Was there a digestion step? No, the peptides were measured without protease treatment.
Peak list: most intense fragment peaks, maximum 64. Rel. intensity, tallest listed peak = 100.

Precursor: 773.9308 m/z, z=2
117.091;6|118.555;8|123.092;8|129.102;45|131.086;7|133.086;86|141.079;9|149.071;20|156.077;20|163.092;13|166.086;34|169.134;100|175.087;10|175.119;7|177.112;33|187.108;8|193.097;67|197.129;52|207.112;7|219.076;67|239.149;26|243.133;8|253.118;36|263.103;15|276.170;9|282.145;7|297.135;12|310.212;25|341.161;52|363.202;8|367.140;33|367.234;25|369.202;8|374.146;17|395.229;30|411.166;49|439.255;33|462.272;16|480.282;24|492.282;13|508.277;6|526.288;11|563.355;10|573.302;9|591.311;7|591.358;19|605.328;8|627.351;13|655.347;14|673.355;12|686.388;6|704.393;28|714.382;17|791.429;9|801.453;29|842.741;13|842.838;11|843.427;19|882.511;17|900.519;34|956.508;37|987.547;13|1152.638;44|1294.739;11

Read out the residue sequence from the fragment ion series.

Precursor (2+) at m/z 773.9308: neutral mass 1545.847 Da.

y ions in order from the C-terminus, measured from water plus a proton (19.018):
y1 166.086: +147.068 = F
y2 253.118: +87.032 = S
y4 480.282: +227.164 = tentatively K + V, order unknown
y5 627.351: +147.069 = F
y6 714.382: +87.031 = S
y7 843.427: +129.045 = E
y8 956.508: +113.081 = L/I
y10 1152.638: +196.130 = tentatively P + V, order unknown
Delta mass, final y ion to intact peptide (MH+): 394.22 = a gap that this step does not resolve

b ions, from the N-terminus, starting at a proton (1.007):
b 282.145: +281.138 = a gap that this step does not resolve
b 395.229: +113.084 = L/I
b 492.282: +97.053 = P
b 1294.739: +802.457 = a gap that this step does not resolve
The whole peptide (MH+ - H2O) lies 234.10 above the last b ion, matching tentatively A + Y, or F + S, or H + P, order unknown

Joining the ladders at b 492.282 and y 956.508: 99.07 = V

Combined: (281.138 Da)LPVLESF(227.164 Da)SF. These steps give only the mass of each gap. Mass does not tell L from I, so L stands for either.

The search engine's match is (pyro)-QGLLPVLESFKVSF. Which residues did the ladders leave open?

281.138: (pyro)-QGL, 281.138 by calculation
227.164: KV, 227.163 by calculation
The whole peptide comes to 1545.844 Da, against 1545.847 measured.

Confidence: 99%
Explained peaks:
1152.638,y_10
956.508,y_8
253.118,y_2
166.086,y_1
439.255,PVLE internal
395.229,b_4
367.234,a_4
310.212,LPV internal
480.282,y_4
843.427,y_7
714.382,y_6
462.272,y_4-H2O
627.351,y_5
492.282,b_5
673.355,PVLESF internal
1294.739,b_12
526.288,PVLES internal
363.202,SFK internal
282.145,b_3